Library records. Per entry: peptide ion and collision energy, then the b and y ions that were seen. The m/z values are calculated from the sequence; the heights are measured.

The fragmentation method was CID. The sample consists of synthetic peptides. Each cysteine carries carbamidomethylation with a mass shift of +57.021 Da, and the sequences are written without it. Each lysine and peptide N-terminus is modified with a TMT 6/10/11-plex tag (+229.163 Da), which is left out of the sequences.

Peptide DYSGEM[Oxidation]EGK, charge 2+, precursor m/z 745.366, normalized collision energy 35
345.197 | 66 b1
376.276 | 10 y1
433.297 | 100 y2
508.260 | 36 b2
562.340 | 21 y3
573.271 | 2 y8++
595.292 | 30 b3
652.314 | 14 b4
709.375 | 32 y4
781.357 | 70 b5
838.418 | 6 y5
895.439 | 30 y6
928.392 | 15 b6
982.471 | 35 y7
1057.435 | 59 b7
1114.456 | 8 b8
1145.535 | 53 y8

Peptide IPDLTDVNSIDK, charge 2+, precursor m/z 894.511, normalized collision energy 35
343.254 | 44 b1
376.276 | 41 y1
491.303 | 11 y2
555.334 | 48 b3
604.387 | 6 y3
668.418 | 6 b4
691.419 | 12 y4
723.388 | 15 y11++
769.466 | 5 b5
805.462 | 18 y5
884.493 | 18 b6
904.530 | 38 y6
983.561 | 6 b7
1019.557 | 11 y7
1097.604 | 5 b8
1120.605 | 13 y8
1184.636 | 3 b9
1233.689 | 46 y9
1297.720 | 3 b10
1348.716 | 2 y10
1412.747 | 31 b11
1445.769 | 100 y11

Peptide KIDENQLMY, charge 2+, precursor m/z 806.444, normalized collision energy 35
313.122 | 1 y2
472.794 | 3 b4++
529.816 | 5 b5++
587.428 | 3 b1
593.845 | 65 b6++
650.387 | 84 b7++
700.512 | 2 b2
715.908 | 100 b8++
797.350 | 10 y6
815.539 | 12 b3
944.582 | 2 b4
1058.625 | 3 b5
1186.683 | 3 b6
1299.767 | 3 b7

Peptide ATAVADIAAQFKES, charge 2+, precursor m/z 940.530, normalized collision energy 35
301.207 | 7 b1
402.255 | 14 b2
473.292 | 31 b3
505.279 | 1 y7++
572.361 | 35 b4
592.350 | 14 y3
643.398 | 17 b5
704.388 | 3 y11++
739.419 | 24 y4
758.425 | 100 b6
790.430 | 2 y13++
823.488 | 50 b12++
867.477 | 16 y5
871.509 | 34 b7
888.009 | 78 b13++
942.546 | 4 b8
1009.552 | 43 y7
1013.583 | 15 b9
1122.636 | 53 y8
1141.641 | 11 b10
1237.663 | 20 y9
1288.710 | 6 b11
1308.700 | 35 y10
1407.768 | 13 y11
1478.805 | 7 y12
1579.853 | 8 y13

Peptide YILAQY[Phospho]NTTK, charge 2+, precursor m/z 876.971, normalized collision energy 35
376.276 | 24 y1
393.234 | 65 b1
477.323 | 18 y2
506.318 | 91 b2
567.773 | 1 y7++
578.371 | 13 y3
619.402 | 99 b3
680.857 | 1 y9++
690.439 | 54 b4
692.414 | 21 y4
818.497 | 59 b5
935.444 | 24 y5
1061.527 | 11 b6
1063.502 | 7 y6
1134.539 | 100 y7
1175.570 | 11 b7
1247.623 | 70 y8
1276.618 | 4 b8
1360.708 | 35 y9
1377.665 | 4 b9

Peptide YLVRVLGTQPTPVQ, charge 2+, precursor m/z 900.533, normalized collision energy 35
343.198 | 23 y3
393.234 | 8 b1
444.245 | 2 y4
506.318 | 11 b2
541.298 | 25 y5
605.386 | 7 b3
630.387 | 22 b9++
669.357 | 7 y6
678.914 | 11 b10++
704.420 | 8 y13++
729.438 | 66 b11++
761.487 | 11 b4
770.404 | 3 y7
777.964 | 30 b12++
827.426 | 100 y8
860.556 | 10 b5
940.510 | 3 y9
973.640 | 41 b6
1030.661 | 12 b7
1039.578 | 1 y10
1131.709 | 22 b8
1195.679 | 10 y11
1259.767 | 64 b9
1294.748 | 9 y12
1407.832 | 9 y13
1457.868 | 45 b11
1653.989 | 5 b13

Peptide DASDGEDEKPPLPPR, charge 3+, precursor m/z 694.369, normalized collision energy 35
338.711 | 1 y6++
345.197 | 8 b1
369.224 | 11 y3
416.234 | 4 b2
503.266 | 3 b3
517.340 | 34 y7++
579.361 | 5 y5
581.861 | 100 y8++
618.293 | 55 b4
639.374 | 15 y9++
675.315 | 4 b5
676.414 | 45 y6
703.346 | 18 b9++
703.896 | 6 y10++
732.406 | 90 y11++
751.872 | 8 b10++
789.920 | 3 y12++
800.399 | 3 b11++
804.357 | 9 b6
833.436 | 3 y13++
856.941 | 31 b12++
868.954 | 22 y14++
905.467 | 2 b13++
919.384 | 48 b7
953.994 | 12 b14++
1033.672 | 2 y7
1048.427 | 11 b8
1162.715 | 1 y8
1405.685 | 2 b9

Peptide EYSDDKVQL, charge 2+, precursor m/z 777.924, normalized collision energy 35
359.213 | 14 b1
522.276 | 8 b2
598.822 | 24 y8++
609.308 | 5 b3
648.348 | 44 b7++
712.377 | 100 b8++
716.487 | 66 y4
724.335 | 48 b4
831.514 | 38 y5
839.362 | 73 b5
946.541 | 5 y6
1033.573 | 11 y7
1196.636 | 20 y8
1295.688 | 3 b7